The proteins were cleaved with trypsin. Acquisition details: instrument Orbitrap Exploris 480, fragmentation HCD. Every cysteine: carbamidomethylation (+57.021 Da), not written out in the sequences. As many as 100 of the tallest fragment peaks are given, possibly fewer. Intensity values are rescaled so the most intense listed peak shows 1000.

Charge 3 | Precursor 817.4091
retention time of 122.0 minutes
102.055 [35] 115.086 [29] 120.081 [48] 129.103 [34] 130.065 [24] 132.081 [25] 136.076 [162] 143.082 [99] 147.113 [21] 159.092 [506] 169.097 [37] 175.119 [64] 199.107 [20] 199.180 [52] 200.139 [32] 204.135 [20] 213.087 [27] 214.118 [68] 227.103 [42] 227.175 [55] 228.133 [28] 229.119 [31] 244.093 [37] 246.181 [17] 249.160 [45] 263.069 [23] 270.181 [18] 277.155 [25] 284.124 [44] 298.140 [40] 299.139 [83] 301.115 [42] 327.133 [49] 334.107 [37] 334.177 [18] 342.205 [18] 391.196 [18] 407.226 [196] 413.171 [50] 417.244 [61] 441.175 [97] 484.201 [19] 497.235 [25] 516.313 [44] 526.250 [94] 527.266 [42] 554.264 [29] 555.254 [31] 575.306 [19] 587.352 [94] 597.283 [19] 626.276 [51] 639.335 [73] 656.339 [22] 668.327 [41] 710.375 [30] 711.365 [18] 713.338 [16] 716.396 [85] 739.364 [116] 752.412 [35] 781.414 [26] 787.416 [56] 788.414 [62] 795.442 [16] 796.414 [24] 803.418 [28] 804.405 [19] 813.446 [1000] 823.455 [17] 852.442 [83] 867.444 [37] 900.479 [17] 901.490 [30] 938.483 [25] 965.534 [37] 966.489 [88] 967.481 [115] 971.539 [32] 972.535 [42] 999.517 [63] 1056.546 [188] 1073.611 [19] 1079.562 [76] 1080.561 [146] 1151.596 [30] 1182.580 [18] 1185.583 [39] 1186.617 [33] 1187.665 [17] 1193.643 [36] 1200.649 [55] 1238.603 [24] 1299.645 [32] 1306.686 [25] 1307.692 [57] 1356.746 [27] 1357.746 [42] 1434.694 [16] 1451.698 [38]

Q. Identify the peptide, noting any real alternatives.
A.
1) AAAPDAEIILDANEGWPEAVLER 99%

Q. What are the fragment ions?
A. {"175.119": "y1", "417.244": "y3", "516.313": "y4", "587.352": "y5", "716.396": "y6", "813.446": "y7", "407.226": "y7++", "999.517": "y8", "1056.546": "y9", "1185.583": "y10", "1299.645": "y11", "143.082": "b2", "214.118": "b3", "497.235": "b6", "626.276": "b7", "739.364": "b8", "852.442": "b9", "965.534": "b10", "1080.561": "b11", "1151.596": "b12", "1451.698": "b15", "795.442": "y7-H2O", "796.414": "y7-NH3", "1434.694": "b15-NH3", "115.086": "a2", "711.365": "a8", "169.097": "internal-AP", "199.107": "internal-PE-CO", "199.180": "internal-II-CO", "213.087": "internal-PD", "227.103": "internal-PE", "227.175": "internal-II", "229.119": "internal-LD", "244.093": "internal-NE", "284.124": "internal-APD", "298.140": "internal-PEA", "301.115": "internal-DAN", "342.205": "internal-ILD", "526.250": "internal-PDAEI", "639.335": "internal-PDAEII", "102.055": "Imm-E", "159.092": "Imm-W"}
Likely interfering peptide: YYNIIYDLVDDVK, charge 2, m/z 816.91; its peaks: y1 147.113, y2 246.181, b2 327.133, b3 441.175, b4 554.264, y5 575.306, y7 803.418, y9 1079.562, y11 1306.686